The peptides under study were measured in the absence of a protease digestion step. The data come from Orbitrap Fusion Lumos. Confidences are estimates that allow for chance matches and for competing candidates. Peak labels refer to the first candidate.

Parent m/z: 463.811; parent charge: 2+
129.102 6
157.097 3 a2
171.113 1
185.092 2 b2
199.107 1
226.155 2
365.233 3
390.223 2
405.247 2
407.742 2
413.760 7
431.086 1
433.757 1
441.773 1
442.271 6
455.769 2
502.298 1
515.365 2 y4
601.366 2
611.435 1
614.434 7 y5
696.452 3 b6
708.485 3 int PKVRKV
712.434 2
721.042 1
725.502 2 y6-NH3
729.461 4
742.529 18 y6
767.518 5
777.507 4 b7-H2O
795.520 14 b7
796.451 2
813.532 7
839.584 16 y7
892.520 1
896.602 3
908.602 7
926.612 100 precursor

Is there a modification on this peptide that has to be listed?
No, nothing to report.

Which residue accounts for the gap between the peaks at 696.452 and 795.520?
Peak-to-peak difference 99.068; matches valine (V), residue mass 99.068.

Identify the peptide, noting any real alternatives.
#1 SPKVRKVL, 99%

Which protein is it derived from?
Large ribosomal subunit protein uL30 (RPL7, P18124), residues 102 to 109.